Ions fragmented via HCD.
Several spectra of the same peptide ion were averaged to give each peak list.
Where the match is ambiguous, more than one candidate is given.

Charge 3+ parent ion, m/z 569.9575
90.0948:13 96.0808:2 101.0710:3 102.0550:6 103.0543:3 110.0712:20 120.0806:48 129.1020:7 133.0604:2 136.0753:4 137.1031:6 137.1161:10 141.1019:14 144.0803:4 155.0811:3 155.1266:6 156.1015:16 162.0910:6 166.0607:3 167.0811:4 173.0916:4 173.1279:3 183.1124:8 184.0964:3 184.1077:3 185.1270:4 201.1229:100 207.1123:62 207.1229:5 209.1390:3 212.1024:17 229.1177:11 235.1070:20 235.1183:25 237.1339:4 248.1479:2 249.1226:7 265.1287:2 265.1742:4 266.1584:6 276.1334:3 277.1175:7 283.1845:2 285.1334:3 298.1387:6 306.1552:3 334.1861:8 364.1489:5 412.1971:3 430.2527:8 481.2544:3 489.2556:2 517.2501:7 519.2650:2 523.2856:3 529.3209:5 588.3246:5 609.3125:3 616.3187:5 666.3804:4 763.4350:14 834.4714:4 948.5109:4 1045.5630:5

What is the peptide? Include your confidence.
{"DISFEAPNAPHVFQK[+8.0142]": 0.99}

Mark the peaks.
101.0710 -> imm. Q | 102.0550 -> imm. E | 110.0712 -> imm. H | 120.0806 -> imm. F | 137.1161 -> y1-H2O | 155.1266 -> y1 | 184.1077 -> int PN-CO | 201.1229 -> a2 | 207.1123 -> int SF-CO | 207.1229 -> int PH-CO | 209.1390 -> int HV-CO | 212.1024 -> int PN | 229.1177 -> b2 | 235.1070 -> int SF | 235.1183 -> int PH | 237.1339 -> int HV | 249.1226 -> int FE-CO | 265.1742 -> y2-H2O | 266.1584 -> y2-NH3 | 276.1334 -> int FQ | 277.1175 -> int FE | 283.1845 -> y2 | 298.1387 -> b3-H2O | 306.1552 -> int APH | 334.1861 -> int PHV | 364.1489 -> int SFE | 430.2527 -> y3 | 481.2544 -> int PHVF | 517.2501 -> int PNAPH | 523.2856 -> y9^2 | 529.3209 -> y4 | 609.3125 -> int PHVFQ | 616.3187 -> int PNAPHV | 666.3804 -> y5 | 763.4350 -> y6 | 834.4714 -> y7 | 948.5109 -> y8 | 1045.5630 -> y9